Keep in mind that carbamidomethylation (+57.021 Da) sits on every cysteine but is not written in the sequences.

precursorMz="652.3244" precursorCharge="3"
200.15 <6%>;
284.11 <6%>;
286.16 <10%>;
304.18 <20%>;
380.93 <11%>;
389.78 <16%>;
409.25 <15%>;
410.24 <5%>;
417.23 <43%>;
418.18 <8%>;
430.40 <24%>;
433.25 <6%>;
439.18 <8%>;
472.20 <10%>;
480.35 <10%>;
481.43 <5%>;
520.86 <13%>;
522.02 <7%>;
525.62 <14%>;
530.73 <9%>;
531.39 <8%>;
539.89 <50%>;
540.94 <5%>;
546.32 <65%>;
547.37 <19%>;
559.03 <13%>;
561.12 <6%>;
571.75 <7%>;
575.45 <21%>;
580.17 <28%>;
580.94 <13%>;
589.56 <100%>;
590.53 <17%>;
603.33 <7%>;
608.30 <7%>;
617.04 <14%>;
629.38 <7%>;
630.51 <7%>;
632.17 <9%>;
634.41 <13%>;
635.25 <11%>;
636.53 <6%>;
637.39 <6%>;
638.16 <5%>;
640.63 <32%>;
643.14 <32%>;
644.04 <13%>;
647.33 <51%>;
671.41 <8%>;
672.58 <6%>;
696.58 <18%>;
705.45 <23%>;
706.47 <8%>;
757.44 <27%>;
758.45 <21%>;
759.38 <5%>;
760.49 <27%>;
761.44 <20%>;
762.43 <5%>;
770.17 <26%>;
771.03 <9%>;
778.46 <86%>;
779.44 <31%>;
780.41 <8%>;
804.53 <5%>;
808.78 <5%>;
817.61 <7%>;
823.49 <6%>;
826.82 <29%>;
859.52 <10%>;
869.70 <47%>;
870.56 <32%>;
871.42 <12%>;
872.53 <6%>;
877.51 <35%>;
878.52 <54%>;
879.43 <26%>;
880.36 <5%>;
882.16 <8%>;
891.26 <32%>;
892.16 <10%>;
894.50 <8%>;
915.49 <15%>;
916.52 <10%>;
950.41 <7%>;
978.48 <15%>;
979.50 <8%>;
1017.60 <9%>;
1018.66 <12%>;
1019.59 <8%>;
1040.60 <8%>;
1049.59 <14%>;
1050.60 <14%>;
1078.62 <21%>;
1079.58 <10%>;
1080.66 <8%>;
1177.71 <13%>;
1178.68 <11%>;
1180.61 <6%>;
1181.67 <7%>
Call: AKPADSTPFYVMTELER 99%
Modifications: none
Elemental formula: C87H135N21O28S
Theoretical neutral mass: 1953.9506 Da
Precursor mass error: +0.4 ppm
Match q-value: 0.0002
Protein match: Uncharacterized protein (CHLRE_07g313450v5, A0A2K3DII2)
Observed mass: 1953.951 Da
Interpreted peaks: 304.18 is y2; 417.23 is y3; 546.32 is y4; 647.33 is y5; 778.46 is y6; 389.78 is y6²⁺; 877.51 is y7; 1040.60 is y8; 520.86 is y8²⁺; 643.14 is y10²⁺; 878.52 is y15²⁺; 200.15 is b2; 671.41 is b7; 915.49 is b9; 1078.62 is b10; 539.89 is b10²⁺; 1177.71 is b11; 589.56 is b11²⁺; 705.45 is b13²⁺; 770.17 is b14²⁺; 891.26 is b16²⁺; 629.38 is y5-H2O; 859.52 is y7-H2O; 696.58 is b13-H2O²⁺; 418.18 is y3+i; 547.37 is y4+i; 779.44 is y6+i; 916.52 is b9+i; 1079.58 is b10+i; 1178.68 is b11+i

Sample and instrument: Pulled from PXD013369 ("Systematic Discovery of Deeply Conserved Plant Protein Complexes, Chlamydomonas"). In terms of species, the sample is from Chlamydomonas reinhardtii. Sample details: run type: fraction series; strain: UTEX 2337 (cell wall-less); material: whole cells; extract: nuclear extract (CelLytic PN kit); method: size exclusion fractionation (BioSep-SEC-s4000), Orbitrap Fusion; fraction: 27. The proteins underwent trypsin digestion. Fragments were measured at unit resolution, so match them within 0.5 m/z.